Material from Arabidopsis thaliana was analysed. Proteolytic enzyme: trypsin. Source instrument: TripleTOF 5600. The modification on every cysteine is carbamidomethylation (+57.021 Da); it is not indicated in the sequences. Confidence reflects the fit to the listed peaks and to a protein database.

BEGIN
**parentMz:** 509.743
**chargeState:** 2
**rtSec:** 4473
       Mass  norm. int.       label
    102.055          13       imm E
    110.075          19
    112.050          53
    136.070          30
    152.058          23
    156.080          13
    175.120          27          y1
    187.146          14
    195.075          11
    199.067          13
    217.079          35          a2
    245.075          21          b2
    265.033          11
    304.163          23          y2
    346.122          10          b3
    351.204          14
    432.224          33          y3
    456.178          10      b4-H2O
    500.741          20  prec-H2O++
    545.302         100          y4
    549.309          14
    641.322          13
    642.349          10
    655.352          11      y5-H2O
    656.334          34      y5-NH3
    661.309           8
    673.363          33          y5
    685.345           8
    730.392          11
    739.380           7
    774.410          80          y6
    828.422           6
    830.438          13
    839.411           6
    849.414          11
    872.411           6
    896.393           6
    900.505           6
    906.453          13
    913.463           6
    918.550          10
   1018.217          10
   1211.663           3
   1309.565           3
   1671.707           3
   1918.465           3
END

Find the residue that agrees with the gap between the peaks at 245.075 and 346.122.
Between the peaks lies a gap of 101.047, matching threonine (T), for which the residue mass is 101.048.

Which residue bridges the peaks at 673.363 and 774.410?
Gap: 101.047 | Match: threonine (T) | Residue mass: 101.048

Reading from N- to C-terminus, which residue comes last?
That is arginine (R).

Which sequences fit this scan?
DETQLQER (confidence 99%)

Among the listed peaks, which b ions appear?
b2 and b3.

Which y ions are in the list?
y1, y2, y3, y4, y5 and y6.